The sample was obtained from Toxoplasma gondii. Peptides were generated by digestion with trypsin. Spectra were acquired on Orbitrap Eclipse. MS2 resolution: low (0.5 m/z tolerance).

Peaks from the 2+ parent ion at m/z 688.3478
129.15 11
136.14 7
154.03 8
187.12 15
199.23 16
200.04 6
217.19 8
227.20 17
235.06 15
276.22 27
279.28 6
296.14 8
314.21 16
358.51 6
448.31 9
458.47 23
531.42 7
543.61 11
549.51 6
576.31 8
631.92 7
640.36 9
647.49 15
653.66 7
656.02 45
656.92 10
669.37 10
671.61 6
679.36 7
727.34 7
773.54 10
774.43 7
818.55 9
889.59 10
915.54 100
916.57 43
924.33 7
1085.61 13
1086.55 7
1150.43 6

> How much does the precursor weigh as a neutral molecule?
1374.681 Da, found by subtracting 1.00728 from the m/z and multiplying the difference by 2.

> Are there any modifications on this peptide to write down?
Yes, this peptide carries oxidation on M4.

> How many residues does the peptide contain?
Length: 12 residues.

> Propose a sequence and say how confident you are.
LLSM[Oxidation]PEIQGDTR (confidence 99%)

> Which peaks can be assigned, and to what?
ion	m/z
a2	199.23
b2	227.20
y2	276.22
b3-H2O	296.14
b3	314.21
y4	448.31
y8(2+)	458.47
y5	576.31
y11(2+)	631.92
b6-H2O	669.37
precursor-H2O(2+)	679.36
y7	818.55
y8	915.54
y8 13C	916.57

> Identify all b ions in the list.
b2 and b3.